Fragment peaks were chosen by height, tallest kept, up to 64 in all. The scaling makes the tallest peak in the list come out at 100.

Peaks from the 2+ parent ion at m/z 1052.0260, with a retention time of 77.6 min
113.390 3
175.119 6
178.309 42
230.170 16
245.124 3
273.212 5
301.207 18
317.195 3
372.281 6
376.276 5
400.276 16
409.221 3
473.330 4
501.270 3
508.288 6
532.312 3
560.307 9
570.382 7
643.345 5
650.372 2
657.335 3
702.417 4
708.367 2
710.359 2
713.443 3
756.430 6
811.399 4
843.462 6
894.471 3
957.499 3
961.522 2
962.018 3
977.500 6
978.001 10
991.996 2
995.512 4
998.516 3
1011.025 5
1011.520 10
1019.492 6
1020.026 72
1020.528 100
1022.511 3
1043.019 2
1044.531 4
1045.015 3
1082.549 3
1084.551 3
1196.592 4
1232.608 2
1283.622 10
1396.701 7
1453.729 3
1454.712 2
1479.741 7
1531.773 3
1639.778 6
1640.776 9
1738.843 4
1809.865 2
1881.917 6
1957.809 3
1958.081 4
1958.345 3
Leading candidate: (tmt)-AVC(cam)M(ox)ISNSTSVAEVFSR
Estimated confidence: 99%
PTMs: a TMT 6/10/11-plex tag on the N-terminus, carbamidomethylation on C3 and oxidation on M4
Monoisotopic mass: 2102.0339 Da
Matched intensity: 70%
Bond coverage: 13 of 16
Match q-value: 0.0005
Neutral mass: 2102.037 Da
Order not shown by the fragments: S10-V11, A12-E13, F15-S16
Peak annotations:
113.390 3 ?
175.119 6 y1
178.309 42 ?
230.170 16 cleaved tag
245.124 3 y2-NH3
273.212 5 a1
301.207 18 b1
317.195 3 ?
372.281 6 a2
376.276 5 ?
400.276 16 b2
409.221 3 y3
473.330 4 ?
501.270 3 ?
508.288 6 y4
532.312 3 a3
560.307 9 b3
570.382 7 ?
643.345 5 b4-CH4SO
650.372 2 ?
657.335 3 ?
702.417 4 ?
708.367 2 y6
710.359 2 ?
713.443 3 ?
756.430 6 b5-CH4SO
811.399 4 ?
843.462 6 b6-CH4SO
894.471 3 y8
957.499 3 b7-CH4SO
961.522 2 ?
962.018 3 ?
977.500 6 y9-H2O
978.001 10 ?
991.996 2 ?
995.512 4 y9
998.516 3 ?
1011.025 5 ?
1011.520 10 ?
1019.492 6 ?
1020.026 72 precursor-CH4SO(2+)
1020.528 100 precursor-CH4SO(2+) M+1
1022.511 3 ?
1043.019 2 precursor-H2O(2+)
1044.531 4 b8-CH4SO
1045.015 3 ?
1082.549 3 y10
1084.551 3 ?
1196.592 4 y11
1232.608 2 b10-CH4SO
1283.622 10 y12
1396.701 7 y13
1453.729 3 ?
1454.712 2 ?
1479.741 7 y14-CH4SO
1531.773 3 b13-CH4SO
1639.778 6 y15-CH4SO
1640.776 9 y15-CH4SO M+1
1738.843 4 y16-CH4SO
1809.865 2 ?
1881.917 6 ?
1957.809 3 ?
1958.081 4 ?
1958.345 3 ?

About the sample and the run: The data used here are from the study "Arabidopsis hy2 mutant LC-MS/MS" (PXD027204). The sample was obtained from Arabidopsis thaliana. Sample details: strain: Col-4; material: seedlings; genotype: wild type; medium: half-strength Murashige and Skoog, 1% sucrose, agar; fraction: 5. Digestion protease: trypsin. The measurements used Orbitrap Fusion Lumos as the mass spectrometer and HCD for fragmentation.